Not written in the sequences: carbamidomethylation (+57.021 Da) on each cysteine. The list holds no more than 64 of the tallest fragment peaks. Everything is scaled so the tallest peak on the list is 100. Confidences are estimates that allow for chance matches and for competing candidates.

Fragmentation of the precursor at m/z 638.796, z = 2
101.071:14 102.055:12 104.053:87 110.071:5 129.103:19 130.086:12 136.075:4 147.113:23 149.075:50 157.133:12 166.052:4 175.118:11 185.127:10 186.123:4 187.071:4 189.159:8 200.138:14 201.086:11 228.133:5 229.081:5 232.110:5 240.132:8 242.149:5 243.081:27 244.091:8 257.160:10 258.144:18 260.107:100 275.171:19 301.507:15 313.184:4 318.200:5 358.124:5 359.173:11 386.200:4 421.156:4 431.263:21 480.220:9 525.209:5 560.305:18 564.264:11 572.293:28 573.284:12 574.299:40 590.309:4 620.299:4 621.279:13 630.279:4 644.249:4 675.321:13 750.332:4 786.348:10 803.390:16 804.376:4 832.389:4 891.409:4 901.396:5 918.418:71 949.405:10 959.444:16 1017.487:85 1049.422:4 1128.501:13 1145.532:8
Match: MQVDQDEGVQK, firm
Chemical formula: C51H85N15O21S | Bond coverage: 7 of 10 | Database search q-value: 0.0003 | Neutral mass: 1275.577 Da | Order taken from the database: M1-Q2, Q5-D6, G8-V9
Peak labels:
| m/z | ion |
|---|---|
| 260.107 | b2 |
| 104.053 | Imm-M |
| 1017.487 | y9 |
| 918.418 | y8 |
| 243.081 | b2-NH3 |
| 147.113 | y1 |
| 431.263 | y4 |
| 129.103 | y1-H2O |
| 275.171 | y2 |
| 258.144 | y2-NH3 |
| 560.305 | y5 |
| 803.390 | y7 |
| 101.071 | Imm-Q |
| 200.138 | int QV-CO |
| 130.086 | y1-NH3 |
| 102.055 | Imm-E |
| 359.173 | b3 |
| 257.160 | y2-H2O |
| 244.091 | int DQ |
| 232.110 | a2 |
| 228.133 | int QV |
| 901.396 | y8-NH3 |
| 187.071 | int EG |
| 630.279 | parent-NH3++ |

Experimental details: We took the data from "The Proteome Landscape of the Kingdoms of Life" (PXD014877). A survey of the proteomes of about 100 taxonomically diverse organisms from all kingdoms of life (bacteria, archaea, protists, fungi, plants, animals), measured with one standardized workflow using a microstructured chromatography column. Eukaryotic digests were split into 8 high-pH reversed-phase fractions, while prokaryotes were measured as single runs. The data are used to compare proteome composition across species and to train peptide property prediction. The sample: organism: Gallus gallus; fraction: high-pH fraction 7. The enzyme used for digestion was trypsin. Acquisition details: instrument Q Exactive, fragmentation HCD.